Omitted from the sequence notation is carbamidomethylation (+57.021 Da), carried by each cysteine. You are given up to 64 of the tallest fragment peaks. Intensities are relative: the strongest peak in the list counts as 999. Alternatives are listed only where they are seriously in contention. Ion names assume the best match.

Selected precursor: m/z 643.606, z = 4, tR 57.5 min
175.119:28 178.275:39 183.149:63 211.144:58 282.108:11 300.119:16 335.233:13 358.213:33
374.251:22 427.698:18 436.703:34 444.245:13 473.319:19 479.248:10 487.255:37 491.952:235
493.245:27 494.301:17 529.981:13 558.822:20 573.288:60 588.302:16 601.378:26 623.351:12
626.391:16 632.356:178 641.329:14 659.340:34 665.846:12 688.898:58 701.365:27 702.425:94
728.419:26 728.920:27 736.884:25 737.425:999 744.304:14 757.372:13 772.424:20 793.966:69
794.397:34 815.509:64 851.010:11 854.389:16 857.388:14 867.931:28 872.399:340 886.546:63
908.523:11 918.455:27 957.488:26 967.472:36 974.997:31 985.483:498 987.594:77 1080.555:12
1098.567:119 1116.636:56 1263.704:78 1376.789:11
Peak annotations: 175.119 y1 +R, 374.251 y3 +AK, 473.319 y4 +V, 601.378 y5 +Q, 702.425 y6 +T, 815.509 y7 +I, 886.546 y8 +A, 987.594 y9 +T, 494.301 y9++, 1116.636 y10 +E, 558.822 y10++, 1263.704 y11 +F, 632.356 y11++, 1376.789 y12 +L, 688.898 y12++, 737.425 y13++ +P, 491.952 y13+++, 793.966 y14++ +I, 444.245 b4, 573.288 b5 +E, 757.372 b7 +PS, 872.399 b8 +D, 436.703 b8++, 985.483 b9 +I, 493.245 b9++, 1098.567 b10 +I, 623.351 y11-H2O++, 728.419 y13-H2O++, 854.389 b8-H2O, 427.698 b8-H2O++, 967.472 b9-H2O, 1080.555 b10-H2O, 957.488 a9, 183.149 internal IP-CO, 211.144 internal IP, 282.108 internal PSD-H2O, 300.119 internal PSD, 358.213 internal PLF, 487.255 internal PLFE, 588.302 internal PLFET, 659.340 internal PLFETA, 728.920 y13-H2O++ M+1
Proposed peptide: KLSDEPSDIIPLFETAITQVAKR (confidence 99%)
PTMs: none | Source protein: Minichromosome maintenance protein 5 (MCM5, P29496) | Position in protein: 78-100 | Taxon: Saccharomyces cerevisiae | Stretches of unproven order: K1-D4, P6-S7, A21-K22

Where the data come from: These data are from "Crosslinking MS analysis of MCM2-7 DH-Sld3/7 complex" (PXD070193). Organism: Saccharomyces cerevisiae. Sample details: run type: fraction series; material: purified MCM2-7 double hexamer-Sld3/Sld7 protein complex; treatment: BS3 crosslinking; dose: 5 mM BS3; extract: tryptic peptides, size exclusion enriched crosslinked peptides; fraction: SEC fraction 6. Digestion protease: trypsin. Run on Orbitrap Fusion Lumos.